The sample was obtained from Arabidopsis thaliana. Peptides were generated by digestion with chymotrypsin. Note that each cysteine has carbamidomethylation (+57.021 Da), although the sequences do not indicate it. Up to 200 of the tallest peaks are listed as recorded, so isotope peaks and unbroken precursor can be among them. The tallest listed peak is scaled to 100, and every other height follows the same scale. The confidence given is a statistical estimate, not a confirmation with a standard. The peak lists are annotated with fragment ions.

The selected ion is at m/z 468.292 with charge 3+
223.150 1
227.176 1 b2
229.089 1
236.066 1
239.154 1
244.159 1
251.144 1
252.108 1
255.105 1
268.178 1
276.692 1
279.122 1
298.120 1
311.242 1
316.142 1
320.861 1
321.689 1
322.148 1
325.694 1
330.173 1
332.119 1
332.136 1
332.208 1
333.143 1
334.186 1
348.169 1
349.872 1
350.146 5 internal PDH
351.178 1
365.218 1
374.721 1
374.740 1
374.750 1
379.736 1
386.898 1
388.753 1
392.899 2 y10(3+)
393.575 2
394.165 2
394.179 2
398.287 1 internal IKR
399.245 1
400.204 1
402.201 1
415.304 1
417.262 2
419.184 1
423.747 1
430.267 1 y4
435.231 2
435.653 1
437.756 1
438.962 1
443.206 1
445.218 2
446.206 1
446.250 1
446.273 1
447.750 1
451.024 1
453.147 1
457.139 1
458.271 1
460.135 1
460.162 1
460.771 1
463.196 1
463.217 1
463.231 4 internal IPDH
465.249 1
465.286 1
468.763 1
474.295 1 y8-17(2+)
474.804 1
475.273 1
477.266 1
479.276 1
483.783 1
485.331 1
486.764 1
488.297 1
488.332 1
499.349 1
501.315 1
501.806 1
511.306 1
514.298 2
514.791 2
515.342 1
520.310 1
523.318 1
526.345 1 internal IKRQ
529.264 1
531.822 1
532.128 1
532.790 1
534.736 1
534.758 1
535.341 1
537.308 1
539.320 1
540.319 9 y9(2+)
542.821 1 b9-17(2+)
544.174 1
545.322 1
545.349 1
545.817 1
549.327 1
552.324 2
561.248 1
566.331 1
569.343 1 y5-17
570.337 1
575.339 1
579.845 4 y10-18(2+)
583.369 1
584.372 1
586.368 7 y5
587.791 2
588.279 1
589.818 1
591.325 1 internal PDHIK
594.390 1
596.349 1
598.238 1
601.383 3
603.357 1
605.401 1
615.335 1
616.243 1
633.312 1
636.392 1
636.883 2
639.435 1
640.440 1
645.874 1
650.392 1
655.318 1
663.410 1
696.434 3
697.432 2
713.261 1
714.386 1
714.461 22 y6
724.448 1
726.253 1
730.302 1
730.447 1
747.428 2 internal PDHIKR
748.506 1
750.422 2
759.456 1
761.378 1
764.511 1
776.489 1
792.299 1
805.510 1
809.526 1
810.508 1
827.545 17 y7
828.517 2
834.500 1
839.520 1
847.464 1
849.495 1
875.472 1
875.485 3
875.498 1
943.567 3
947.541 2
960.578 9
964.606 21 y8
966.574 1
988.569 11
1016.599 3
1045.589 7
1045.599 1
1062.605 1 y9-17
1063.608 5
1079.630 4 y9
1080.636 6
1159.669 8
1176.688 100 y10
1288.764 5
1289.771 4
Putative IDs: {"LIPDHIKRQLGL": "firm, 99%"}
Modified residues: none
Share of listed intensity explained: 51%
Cleavages seen: 7 of 11
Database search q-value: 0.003
Neutral mass: 1401.854 Da
Order taken from the database: Q9-L12